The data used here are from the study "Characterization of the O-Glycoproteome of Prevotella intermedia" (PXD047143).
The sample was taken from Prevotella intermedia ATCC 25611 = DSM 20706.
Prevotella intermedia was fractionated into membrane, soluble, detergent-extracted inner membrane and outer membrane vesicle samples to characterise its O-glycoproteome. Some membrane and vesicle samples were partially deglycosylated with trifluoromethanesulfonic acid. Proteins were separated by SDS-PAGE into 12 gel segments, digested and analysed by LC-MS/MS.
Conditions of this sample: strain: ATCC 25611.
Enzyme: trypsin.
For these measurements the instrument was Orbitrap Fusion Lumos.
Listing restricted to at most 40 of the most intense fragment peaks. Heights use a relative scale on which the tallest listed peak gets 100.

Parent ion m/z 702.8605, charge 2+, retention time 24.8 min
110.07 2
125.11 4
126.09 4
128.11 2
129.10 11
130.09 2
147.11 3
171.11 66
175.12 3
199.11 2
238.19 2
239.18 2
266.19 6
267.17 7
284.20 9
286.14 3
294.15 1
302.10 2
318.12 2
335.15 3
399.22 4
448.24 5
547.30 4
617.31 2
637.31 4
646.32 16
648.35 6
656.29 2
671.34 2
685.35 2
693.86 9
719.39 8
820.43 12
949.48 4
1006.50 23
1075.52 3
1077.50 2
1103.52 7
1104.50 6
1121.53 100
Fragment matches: 126.09 is K(ac)-NH3 immonium, 175.12 is y1, 266.19 is b2-H2O, 267.17 is b2-NH3, 284.20 is b2, 286.14 is int K[Acetyl]D, 302.10 is int DGE, 318.12 is y2-NH3, 335.15 is y2, 399.22 is b3, 448.24 is y3, 547.30 is y4, 637.31 is y11-H2O^2+, 646.32 is y11^2+, 648.35 is y5, 693.86 is precursor-H2O^2+, 719.39 is y6, 820.43 is y7, 949.48 is y8, 1006.50 is y9, 1103.52 is y10-H2O, 1104.50 is y10-NH3, 1121.53 is y10
Best hit: LK[Acetyl]DGETATVLC[Carbamidomethyl]R
Confidence in the match: likely
Close rivals: [Acetyl]-LKDGETATVLC[Carbamidomethyl]R (unlikely)
The doubt is over which residue is modified.
Precursor neutral mass: 1403.706 Da